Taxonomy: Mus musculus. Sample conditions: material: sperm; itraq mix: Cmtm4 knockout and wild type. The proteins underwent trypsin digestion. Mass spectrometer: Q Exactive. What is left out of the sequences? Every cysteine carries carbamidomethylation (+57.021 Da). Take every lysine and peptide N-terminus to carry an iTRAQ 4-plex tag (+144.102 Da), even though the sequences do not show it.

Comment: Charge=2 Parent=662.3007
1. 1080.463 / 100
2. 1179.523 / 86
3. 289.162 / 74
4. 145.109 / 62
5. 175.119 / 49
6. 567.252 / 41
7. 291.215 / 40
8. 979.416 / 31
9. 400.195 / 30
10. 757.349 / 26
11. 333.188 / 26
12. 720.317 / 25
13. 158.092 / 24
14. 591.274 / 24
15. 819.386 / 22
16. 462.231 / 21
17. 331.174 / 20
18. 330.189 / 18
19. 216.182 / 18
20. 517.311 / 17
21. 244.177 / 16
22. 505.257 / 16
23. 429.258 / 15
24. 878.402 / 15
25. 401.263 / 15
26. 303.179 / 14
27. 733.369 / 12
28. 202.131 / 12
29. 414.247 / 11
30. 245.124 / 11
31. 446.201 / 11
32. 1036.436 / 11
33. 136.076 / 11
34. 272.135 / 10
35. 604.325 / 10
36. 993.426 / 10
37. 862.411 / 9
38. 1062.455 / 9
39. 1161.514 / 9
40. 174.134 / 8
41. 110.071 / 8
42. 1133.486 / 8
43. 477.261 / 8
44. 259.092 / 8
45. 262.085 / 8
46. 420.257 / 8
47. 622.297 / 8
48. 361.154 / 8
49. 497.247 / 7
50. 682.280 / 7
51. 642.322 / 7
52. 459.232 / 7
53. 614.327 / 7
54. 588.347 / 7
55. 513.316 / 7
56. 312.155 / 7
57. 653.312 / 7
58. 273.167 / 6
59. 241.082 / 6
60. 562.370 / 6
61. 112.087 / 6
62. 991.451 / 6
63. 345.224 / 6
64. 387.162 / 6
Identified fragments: y1 (175.119), y3 (289.162), y5 (567.252), y6 (682.280), y8 (878.402), y9 (993.426), b1 (202.131), b2 (331.174), b3 (446.201), b5 (642.322), b6 (757.349), y1-NH3 (158.092), y3-NH3 (272.135), y4-NH3 (387.162), a1 (174.134), a2 (303.179), a5 (614.327), int S(fo)PV (312.155), immonium R-NH3 (112.087), immonium Y (136.076), whole tag (145.109)
Interpretation: GES(fo)PVDYDGGR, probability 0.90
Modifications: formylation on S3 | Molecular formula: C52[13C]3H82N15[15N]O22 | Precursor mass error: +0.6 ppm | Matched intensity: 37% | Cleavages seen: 7 of 10 | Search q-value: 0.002 | From protein: Protein disulfide-isomerase A6 (Pdia6, Q922R8) | Protein's organism: Mus musculus | Neutral mass: 1322.587 Da